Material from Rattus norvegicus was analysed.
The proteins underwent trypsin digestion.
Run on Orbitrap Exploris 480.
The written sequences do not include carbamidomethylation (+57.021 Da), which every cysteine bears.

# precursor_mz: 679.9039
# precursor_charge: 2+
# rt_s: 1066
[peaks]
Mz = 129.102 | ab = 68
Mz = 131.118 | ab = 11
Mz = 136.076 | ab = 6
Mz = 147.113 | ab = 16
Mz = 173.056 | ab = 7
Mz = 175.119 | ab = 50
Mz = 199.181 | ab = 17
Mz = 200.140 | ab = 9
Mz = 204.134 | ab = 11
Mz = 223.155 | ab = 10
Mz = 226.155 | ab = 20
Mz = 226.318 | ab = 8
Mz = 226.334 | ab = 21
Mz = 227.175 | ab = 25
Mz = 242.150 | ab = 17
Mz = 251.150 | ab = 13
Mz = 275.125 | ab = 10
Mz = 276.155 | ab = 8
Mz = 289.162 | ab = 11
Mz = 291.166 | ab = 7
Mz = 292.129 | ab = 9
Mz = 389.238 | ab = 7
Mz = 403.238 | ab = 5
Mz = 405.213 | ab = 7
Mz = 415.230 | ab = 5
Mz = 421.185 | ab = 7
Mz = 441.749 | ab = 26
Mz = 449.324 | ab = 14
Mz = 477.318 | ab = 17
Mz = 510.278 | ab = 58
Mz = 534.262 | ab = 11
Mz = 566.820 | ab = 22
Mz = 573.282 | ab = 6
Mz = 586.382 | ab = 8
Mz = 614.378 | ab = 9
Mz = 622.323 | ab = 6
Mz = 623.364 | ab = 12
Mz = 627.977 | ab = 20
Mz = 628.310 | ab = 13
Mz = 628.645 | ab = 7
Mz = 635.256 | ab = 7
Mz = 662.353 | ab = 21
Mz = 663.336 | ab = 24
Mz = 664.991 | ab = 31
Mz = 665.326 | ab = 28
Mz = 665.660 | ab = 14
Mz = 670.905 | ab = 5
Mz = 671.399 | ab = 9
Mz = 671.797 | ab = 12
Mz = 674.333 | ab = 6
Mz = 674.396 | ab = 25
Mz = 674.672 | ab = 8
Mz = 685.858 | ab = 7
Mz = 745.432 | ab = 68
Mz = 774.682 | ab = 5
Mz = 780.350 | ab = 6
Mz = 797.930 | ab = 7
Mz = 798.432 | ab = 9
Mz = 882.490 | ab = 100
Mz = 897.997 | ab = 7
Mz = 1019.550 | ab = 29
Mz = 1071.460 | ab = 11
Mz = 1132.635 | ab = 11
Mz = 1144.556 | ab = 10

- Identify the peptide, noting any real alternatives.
    ILLHHAANSVKR, probability 0.99

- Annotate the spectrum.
  175.119 = y1, 199.181 = a2, 223.155 = int(LH-CO), 227.175 = b2, 251.150 = int(LH), 275.125 = int(HH), 441.749 = y8(2+), 449.324 = a4, 477.318 = b4, 510.278 = y9(2+), 566.820 = y10(2+), 586.382 = a5, 614.378 = b5, 623.364 = y11(2+), 670.905 = precursor-H2O(2+), 674.396 = y6, 745.432 = y7, 882.490 = y8, 1019.550 = y9, 1132.635 = y10

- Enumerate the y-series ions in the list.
  y1, y6, y7, y8, y9, y10 and y11.

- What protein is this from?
  Succinate-semialdehyde dehydrogenase, mitochondrial (Aldh5a1, P51650), residues 279 to 290.

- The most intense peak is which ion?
  At m/z 882.490 the ion is y8, which denotes the last 8 residues (HAANSVKR), charge 1+.